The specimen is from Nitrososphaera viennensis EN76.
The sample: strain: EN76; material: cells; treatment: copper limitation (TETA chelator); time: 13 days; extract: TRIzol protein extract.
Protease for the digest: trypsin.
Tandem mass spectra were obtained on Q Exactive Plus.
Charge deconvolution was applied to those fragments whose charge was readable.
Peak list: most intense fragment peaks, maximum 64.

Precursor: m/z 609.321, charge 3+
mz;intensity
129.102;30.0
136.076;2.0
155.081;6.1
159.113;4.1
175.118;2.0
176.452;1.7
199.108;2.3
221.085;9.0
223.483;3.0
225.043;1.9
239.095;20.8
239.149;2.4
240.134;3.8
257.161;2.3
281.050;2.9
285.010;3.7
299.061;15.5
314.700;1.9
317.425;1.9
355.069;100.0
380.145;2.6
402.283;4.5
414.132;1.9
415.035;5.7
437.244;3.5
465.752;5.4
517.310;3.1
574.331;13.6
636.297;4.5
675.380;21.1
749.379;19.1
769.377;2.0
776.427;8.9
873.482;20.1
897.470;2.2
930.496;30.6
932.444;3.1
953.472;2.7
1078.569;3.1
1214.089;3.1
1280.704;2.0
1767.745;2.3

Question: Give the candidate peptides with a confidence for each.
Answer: KQYTDLFGPTTGDKVR
Match probability: 0.99

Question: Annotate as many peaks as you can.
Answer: y1 +R at 175.118; y3 +KV at 402.283; y4 +D at 517.310; y5 +G at 574.331; y6 +T at 675.380; y7 +T at 776.427; y8 +P at 873.482; y8 2+ at 437.244; y9 +G at 930.496; y9 2+ at 465.752; b2 +KQ at 257.161; b5 +YTD at 636.297; b6 +L at 749.379; b8 +FG at 953.472; b2-H2O at 239.149; b2-NH3 at 240.134; YTD internal at 380.145; immonium Y at 136.076

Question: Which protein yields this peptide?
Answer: Urease subunit alpha (ureC1, A0A060HK93), residues 8 to 23.

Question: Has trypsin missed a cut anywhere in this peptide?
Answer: The count is 2, after K1 and K14.